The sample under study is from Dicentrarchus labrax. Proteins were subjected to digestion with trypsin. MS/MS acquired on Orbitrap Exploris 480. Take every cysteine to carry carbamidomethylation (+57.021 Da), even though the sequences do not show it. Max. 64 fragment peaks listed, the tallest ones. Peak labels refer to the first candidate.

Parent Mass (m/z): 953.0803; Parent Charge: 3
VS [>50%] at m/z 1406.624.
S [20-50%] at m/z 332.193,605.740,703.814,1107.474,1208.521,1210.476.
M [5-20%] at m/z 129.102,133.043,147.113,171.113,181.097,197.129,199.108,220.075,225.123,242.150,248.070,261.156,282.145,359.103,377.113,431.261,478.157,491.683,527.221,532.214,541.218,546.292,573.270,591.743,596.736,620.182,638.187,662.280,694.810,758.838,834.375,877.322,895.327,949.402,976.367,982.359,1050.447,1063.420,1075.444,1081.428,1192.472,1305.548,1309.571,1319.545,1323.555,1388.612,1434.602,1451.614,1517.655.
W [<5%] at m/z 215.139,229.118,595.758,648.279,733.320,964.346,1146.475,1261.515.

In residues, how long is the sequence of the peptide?
Length: 25 residues.

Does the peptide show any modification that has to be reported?
The answer is no.

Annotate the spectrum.
147.11 (y1+ +K), 261.16 (y2+ +N), 332.19 (y3+ +A), 431.26 (y4+ +V), 546.29 (y5+ +D), 834.38 (y7+ +CQ), 949.40 (y8+ +D), 1050.45 (y9+ +T), 1107.47 (y10+ +G), 1208.52 (y11+ +T), 1309.57 (y12+ +T), 1406.62 (y13+ +P), 703.81 (y13++), 248.07 (b2+ +CS), 377.11 (b3+ +E), 478.16 (b4+ +T), 638.19 (b5+ +C), 895.33 (b7+ +KE), 982.36 (b8+ +S), 491.68 (b8++), 1081.43 (b9+ +V), 541.22 (b9++), 1210.48 (b10+ +E), 605.74 (b10++), 1323.56 (b11+ +I), 662.28 (b11++), 1451.61 (b12+ +Q), 129.10 (y1-H2O+), 595.76 (y11-H2O++), 1388.61 (y13-H2O+), 694.81 (y13-H2O++), 1517.66 (y14-NH3+), 758.84 (y14-H2O++), 359.10 (b3-H2O+), 620.18 (b5-H2O+), 877.32 (b7-H2O+), 964.35 (b8-H2O+), 1063.42 (b9-H2O+), 532.21 (b9-H2O++), 596.74 (b10-H2O++), 1305.55 (b11-H2O+), 133.04 (a1+), 220.08 (a2+), 171.11 (internal-VA), 181.10 (internal-PT-H2O), 199.11 (internal-PT), 229.12 (internal-VE), 242.15 (internal-IQ)

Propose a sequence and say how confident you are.
CSETCKESVEIQPTTGTDCQDVANK 0.99

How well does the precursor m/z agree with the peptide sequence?
The theoretical value, m/z 953.0810, yields a relative error of -0.7 ppm.

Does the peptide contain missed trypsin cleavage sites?
The missed-cleavage count is 1, with no cut after K6.